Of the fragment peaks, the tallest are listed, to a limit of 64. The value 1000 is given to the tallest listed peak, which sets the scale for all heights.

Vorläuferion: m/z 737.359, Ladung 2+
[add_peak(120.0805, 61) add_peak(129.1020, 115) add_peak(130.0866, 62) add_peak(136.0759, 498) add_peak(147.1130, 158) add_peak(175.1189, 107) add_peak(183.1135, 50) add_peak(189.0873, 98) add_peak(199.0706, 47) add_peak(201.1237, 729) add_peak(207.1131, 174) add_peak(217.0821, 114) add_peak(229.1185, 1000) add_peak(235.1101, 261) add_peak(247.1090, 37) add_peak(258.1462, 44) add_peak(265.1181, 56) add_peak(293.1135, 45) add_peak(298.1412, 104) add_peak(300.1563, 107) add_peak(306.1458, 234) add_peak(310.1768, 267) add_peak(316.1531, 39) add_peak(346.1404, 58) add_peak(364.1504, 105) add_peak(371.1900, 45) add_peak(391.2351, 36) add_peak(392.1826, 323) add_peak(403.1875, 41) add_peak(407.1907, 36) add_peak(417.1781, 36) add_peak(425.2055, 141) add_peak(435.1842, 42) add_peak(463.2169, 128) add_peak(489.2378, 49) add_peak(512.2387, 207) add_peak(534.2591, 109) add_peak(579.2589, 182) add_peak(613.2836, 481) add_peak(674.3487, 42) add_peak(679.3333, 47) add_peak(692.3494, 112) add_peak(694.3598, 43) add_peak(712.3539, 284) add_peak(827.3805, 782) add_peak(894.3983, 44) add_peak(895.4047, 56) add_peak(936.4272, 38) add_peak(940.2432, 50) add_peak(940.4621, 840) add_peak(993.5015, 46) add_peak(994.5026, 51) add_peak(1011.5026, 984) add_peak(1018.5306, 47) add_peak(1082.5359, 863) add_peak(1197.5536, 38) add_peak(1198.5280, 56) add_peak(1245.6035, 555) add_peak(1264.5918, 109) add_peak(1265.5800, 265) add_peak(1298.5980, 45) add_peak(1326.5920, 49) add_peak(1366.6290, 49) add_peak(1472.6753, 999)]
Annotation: 147.1130: y1 +K; 310.1768: y2 +Y; 425.2055: y3 +D; 512.2387: y4 +S; 613.2836: y5 +T; 712.3539: y6 +V; 827.3805: y7 +D; 940.4621: y8 +L; 1011.5026: y9 +A; 1082.5359: y10 +A; 1245.6035: y11 +Y; 229.1185: b2 +VE; 392.1826: b3 +Y; 463.2169: b4 +A; 534.2591: b5 +A; 129.1020: y1-H2O; 130.0866: y1-NH3; 407.1907: y3-H2O; 201.1237: a2; 189.0873: internal TS; 207.1131: internal YA-CO; 235.1101: internal YA; 265.1181: internal EY-CO; 293.1135: internal EY; 298.1412: internal DVT-H2O; 300.1563: internal ALD; 306.1458: internal YAA; 316.1531: internal DVT; 346.1404: internal EYA-H2O; 364.1504: internal EYA; 136.0759: imm(Y)
Top candidate: VEYAALDVTSDYK (0.99)
Mods: none; Formula: C66H100N14O24; Calculated mass: 1472.7035 Da; Explained intensity: 76%; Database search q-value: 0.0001; Protein match: 3-dehydrosphinganine reductase (LOC113498341, A0A7E5W0S2); Location: 90-102

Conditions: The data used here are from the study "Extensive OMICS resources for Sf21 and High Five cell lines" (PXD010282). Species in the dataset: Spodoptera frugiperda and Trichoplusia ni. Conditions of this sample: strain: High Five; material: cells; extract: tryptic peptides, high pH reversed-phase prefractionated; method: MaxQuant Andromeda peak list, HCD FTMS. Protein digestion was performed with trypsin. Processing: isotope clusters collapsed and converted to charge 1; other peaks left as measured.